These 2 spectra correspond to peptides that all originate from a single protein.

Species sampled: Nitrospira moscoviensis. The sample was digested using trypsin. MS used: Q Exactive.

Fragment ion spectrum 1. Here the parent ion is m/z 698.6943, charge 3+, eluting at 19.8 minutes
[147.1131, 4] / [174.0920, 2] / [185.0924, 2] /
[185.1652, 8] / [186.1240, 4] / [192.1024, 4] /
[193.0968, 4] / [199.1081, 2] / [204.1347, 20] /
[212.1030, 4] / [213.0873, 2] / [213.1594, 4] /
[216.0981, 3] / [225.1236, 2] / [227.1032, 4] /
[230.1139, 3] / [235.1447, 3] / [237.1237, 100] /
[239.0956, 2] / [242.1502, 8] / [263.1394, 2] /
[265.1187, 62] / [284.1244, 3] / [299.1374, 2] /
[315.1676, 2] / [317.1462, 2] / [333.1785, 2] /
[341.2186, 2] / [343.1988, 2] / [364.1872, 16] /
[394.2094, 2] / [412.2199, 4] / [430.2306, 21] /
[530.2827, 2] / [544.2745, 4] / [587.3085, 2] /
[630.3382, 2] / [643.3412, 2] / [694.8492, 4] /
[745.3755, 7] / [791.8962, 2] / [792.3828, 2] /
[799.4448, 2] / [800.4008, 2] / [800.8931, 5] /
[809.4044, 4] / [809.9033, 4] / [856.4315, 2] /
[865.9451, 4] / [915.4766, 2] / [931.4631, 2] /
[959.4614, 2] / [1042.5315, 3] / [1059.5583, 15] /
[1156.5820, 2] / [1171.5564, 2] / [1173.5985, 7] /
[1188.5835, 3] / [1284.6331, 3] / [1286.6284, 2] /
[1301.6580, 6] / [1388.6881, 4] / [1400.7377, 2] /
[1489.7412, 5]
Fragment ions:
147.1131	y1
204.1347	y2
333.1785	y3
430.2306	y4
544.2745	y5
643.3412	y6
799.4448	y7
1059.5583	y9
530.2827	y9 2+
1173.5985	y10
587.3085	y10 2+
1301.6580	y11
1388.6881	y12
694.8492	y12 2+
1489.7412	y13
745.3755	y13 2+
809.4044	y14 2+
865.9451	y15 2+
915.4766	y16 2+
265.1187	b2
364.1872	b3
186.1240	y2-H2O
315.1676	y3-H2O
412.2199	y4-H2O
1042.5315	y9-NH3
1156.5820	y10-NH3
1284.6331	y11-NH3
800.4008	y14-H2O 2+
800.8931	y14-NH3 2+
237.1237	a2
185.1652	internal-VL-CO
199.1081	internal-PE-CO
212.1030	internal-NP
213.1594	internal-VL
216.0981	internal-SQ
227.1032	internal-PE
230.1139	internal-QT
235.1447	internal-YV-CO
242.1502	internal-LQ
263.1394	internal-YV
284.1244	internal-PEG
299.1374	internal-QTS-H2O
317.1462	internal-QTS
341.2186	internal-VLQ
343.1988	internal-LQT
630.3382	internal-PYRVN
809.9033	y14 2+ isotope
Assignment: TYVLQTSQNPYRVNPEGK (prob. 99%)

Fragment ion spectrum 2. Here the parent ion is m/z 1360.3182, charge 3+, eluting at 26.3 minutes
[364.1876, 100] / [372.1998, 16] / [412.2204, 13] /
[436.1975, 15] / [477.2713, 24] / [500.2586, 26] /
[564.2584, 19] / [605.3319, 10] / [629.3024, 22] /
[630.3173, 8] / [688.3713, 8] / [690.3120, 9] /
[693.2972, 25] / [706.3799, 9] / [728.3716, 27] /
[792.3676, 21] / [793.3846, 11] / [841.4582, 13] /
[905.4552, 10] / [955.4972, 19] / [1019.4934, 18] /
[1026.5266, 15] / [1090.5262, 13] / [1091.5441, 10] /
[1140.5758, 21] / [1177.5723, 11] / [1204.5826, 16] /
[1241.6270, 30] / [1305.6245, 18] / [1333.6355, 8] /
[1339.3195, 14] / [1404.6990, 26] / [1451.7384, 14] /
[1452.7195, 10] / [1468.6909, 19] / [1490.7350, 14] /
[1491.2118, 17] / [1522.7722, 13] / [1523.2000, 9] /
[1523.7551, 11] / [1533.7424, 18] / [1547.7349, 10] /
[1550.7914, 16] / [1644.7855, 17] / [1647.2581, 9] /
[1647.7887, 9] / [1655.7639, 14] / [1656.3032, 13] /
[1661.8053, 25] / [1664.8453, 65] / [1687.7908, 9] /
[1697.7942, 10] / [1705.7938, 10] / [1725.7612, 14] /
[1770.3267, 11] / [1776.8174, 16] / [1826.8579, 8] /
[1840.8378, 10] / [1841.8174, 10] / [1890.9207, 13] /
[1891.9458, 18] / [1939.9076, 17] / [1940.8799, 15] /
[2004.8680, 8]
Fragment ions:
436.1975	y4
564.2584	y5
693.2972	y6
792.3676	y7
905.4552	y8
1019.4934	y9
1090.5262	y10
1204.5826	y11
1305.6245	y12
1468.6909	y13
1840.8378	y16
364.1876	b3
477.2713	b4
605.3319	b5
706.3799	b6
1451.7384	b12
1550.7914	b13
1664.8453	b14
1890.9207	b16
1177.5723	b20 2+
1241.6270	b21 2+
372.1998	y4-CH4SO
500.2586	y5-CH4SO
629.3024	y6-CH4SO
728.3716	y7-CH4SO
841.4582	y8-CH4SO
955.4972	y9-CH4SO
1140.5758	y11-CH4SO
1404.6990	y13-CH4SO
1533.7424	y14-CH4SO
1776.8174	y16-CH4SO
688.3713	b6-H2O
412.2204	internal-PEGK
690.3120	internal-PEGKYD
Assignment: TYVLQTSQNPYRVNPEGKYDQEYTNANIVEQGM[+15.9949]GR (prob. 99%)

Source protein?
Putative monohem cytochrome c (NITMOv2_3641, A0A0K2GGE8).

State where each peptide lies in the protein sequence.
TYVLQTSQNPYRVNPEGK (188-205), TYVLQTSQNPYRVNPEGKYDQEYTNANIVEQGMGR (188-222).

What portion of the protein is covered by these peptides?
covered=35; length=345 residues; coverage=10%